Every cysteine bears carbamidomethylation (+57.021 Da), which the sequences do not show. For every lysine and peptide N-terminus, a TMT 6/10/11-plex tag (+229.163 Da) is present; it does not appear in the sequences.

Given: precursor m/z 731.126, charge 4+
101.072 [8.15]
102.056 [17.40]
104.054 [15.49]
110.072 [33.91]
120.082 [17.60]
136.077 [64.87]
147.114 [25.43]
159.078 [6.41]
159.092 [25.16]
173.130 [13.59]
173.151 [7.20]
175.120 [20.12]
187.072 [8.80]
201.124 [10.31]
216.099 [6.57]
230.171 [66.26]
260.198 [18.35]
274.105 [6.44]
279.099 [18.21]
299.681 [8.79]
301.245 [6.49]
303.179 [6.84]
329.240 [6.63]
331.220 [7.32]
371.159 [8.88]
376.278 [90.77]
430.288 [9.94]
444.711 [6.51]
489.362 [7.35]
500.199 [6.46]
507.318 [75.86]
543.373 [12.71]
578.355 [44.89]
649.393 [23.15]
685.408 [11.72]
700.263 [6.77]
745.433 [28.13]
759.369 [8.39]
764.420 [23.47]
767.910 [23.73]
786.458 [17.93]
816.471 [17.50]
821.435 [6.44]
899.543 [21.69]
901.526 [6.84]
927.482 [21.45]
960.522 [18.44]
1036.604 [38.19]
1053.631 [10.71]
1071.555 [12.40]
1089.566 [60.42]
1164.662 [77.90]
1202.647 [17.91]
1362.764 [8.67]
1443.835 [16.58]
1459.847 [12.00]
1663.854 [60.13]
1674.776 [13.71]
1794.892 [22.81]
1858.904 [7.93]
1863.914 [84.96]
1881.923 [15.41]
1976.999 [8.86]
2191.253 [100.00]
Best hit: VEGGITLHQPTGDEMSIYDAAMK (99%)
Chemical formula: C121[13C]8H207N29[15N]2O41S2
Explained intensity: 66%
Bonds covered: 17 of 22
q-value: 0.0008
Source protein: Aconitate hydratase (acnA, Q0K8F1)
Location: 742-764
Taxon: Cupriavidus necator
Residues the ladder does not order: E2-I5, P10-T11, G12-D13
Peak assignments: 101.072 imm. Q | 102.056 imm. E | 104.054 imm. M | 110.072 imm. H | 136.077 imm. Y | 159.078 int TG | 173.130 int SI-CO | 187.072 int EG | 201.124 int SI | 230.171 whole tag | 274.105 int TGD | 279.099 int YD | 301.245 a1+ | 329.240 b1+ | 371.159 int PTGD | 376.278 y1+ | 430.288 a2+ | 500.199 int PTGDE | 507.318 y2+ | 578.355 y3+ | 649.393 y4+ | 685.408 b5+ | 764.420 y5+ | 767.910 b13++ | 786.458 b6+ | 899.543 b7+ | 927.482 y6+ | 1036.604 b8+ | 1164.662 b9+ | 1362.764 b11+ | 1663.854 b14+ | 1794.892 b15+ | 1863.914 b16-H2O+ | 1881.923 b16+ | 1976.999 b17-H2O+

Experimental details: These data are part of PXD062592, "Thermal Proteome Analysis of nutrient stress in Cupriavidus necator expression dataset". The sample derives from Cupriavidus necator H16. The peptides come from proteins digested with trypsin. These spectra were measured on Q Exactive. Processing: isotope clusters collapsed and converted to charge 1; other peaks left as measured.